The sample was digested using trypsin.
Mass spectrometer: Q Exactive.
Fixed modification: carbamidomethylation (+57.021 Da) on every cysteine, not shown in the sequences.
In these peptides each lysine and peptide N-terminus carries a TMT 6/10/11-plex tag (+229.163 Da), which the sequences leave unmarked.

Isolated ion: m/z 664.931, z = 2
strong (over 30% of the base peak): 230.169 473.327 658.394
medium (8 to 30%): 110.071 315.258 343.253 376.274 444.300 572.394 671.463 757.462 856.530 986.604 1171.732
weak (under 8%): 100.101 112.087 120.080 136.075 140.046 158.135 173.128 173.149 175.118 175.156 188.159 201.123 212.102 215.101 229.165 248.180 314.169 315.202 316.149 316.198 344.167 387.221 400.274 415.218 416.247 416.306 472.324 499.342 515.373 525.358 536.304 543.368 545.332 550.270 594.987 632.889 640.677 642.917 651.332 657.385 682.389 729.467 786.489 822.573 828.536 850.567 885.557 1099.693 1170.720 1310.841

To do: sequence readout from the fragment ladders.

Given a precursor m/z of 664.931 and a charge of 2+, the neutral mass equals 1327.847 Da.

y series, read from the C-terminus, beginning at water plus a proton (19.018):
y1 376.274: +357.256 = K(+229.16)
y2 473.327: +97.053 = P
y3 572.394: +99.067 = V
y4 671.463: +99.069 = V
y5 786.489: +115.026 = D
y6 885.557: +99.068 = V
y7 986.604: +101.047 = T
Mass difference, last y ion to MH+: 342.25 = L/I with the terminal +229.16

Stepping through the b ions from the N-terminus, beginning from a proton (1.007):
b1 343.253: +342.246 = L/I with the terminal +229.16
b2 444.300: +101.047 = T
b3 543.368: +99.068 = V
b4 658.394: +115.026 = D
b5 757.462: +99.068 = V
b6 856.530: +99.068 = V
Step from the last b ion to MH+ less water: 454.31 = a gap (could be K(+229.16) + P, in either order)

ITVDVVPK, calculated mass 1327.848 Da, is the peptide that was matched. The mass differences alone cannot distinguish L from I.

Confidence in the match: 0.99
Annotation:
376.274: y1
473.327: y2
572.394: y3
671.463: y4
786.489: y5
885.557: y6
986.604: y7
343.253: b1
444.300: b2
543.368: b3
658.394: b4
757.462: b5
856.530: b6
525.358: b3-H2O
315.258: a1
416.306: a2
515.373: a3
729.467: a5
828.536: a6
173.128: int TV-CO
201.123: int TV
215.101: int VD
314.169: int VDV
316.149: int TVD
415.218: int TVDV
230.169: whole tag